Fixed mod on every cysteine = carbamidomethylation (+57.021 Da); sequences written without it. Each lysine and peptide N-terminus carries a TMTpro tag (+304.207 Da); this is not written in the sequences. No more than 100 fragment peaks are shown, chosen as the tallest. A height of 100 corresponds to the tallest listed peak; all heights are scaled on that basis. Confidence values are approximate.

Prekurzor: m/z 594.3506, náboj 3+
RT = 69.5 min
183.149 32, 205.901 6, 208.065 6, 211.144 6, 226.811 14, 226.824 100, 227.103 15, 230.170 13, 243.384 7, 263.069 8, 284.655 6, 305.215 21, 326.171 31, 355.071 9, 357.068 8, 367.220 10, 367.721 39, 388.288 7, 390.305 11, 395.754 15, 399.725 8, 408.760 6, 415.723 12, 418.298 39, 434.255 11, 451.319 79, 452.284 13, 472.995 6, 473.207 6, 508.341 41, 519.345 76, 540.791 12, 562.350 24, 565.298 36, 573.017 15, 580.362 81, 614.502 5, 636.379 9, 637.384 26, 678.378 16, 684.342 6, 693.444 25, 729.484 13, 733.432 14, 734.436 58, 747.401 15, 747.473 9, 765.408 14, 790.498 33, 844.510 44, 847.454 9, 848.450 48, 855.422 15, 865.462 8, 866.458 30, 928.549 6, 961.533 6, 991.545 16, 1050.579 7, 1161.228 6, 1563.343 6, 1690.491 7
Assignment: ITPLDM(+15.99)PIEK
Match probability: 0.65
Alternatives: LTPLDM(+15.99)PIEK 0.35
Observed mass: 1780.030 Da
Peak annotations (first sequence): 451.319 y1 +K | 580.362 y2 +E | 693.444 y3 +I | 790.498 y4 +P | 395.754 y4²⁺ | 418.298 b1 +I | 519.345 b2 +T | 729.484 b4 +PL | 844.510 b5 +D | 991.545 b6 +M(+15.99) | 562.350 y2-H2O | 390.305 a1 | 573.017 precursor-CH4SO³⁺ | 326.171 internal PLD | 473.207 internal PLDM(+15.99) | 305.215 intact tag
Probably mixed in: EMLSTLAPEGK (3+, m/z 595.34): 508.341 y2 | 565.298 b2 | 637.384 y3 | 678.378 b3 | 734.436 y4 | 765.408 b4 | 866.458 b5 | 1050.579 b7

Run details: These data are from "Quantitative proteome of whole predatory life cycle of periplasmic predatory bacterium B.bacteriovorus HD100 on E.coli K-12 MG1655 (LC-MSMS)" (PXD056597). The sample is from Bdellovibrio bacteriovorus HD100. Sample details: strain: HD100 and K-12 MG1655; material: cell pellet; genotype: wild type; medium: Ca/HEPES buffer. The protein sample was treated with trypsin for digestion. The instrument was Orbitrap Fusion Lumos.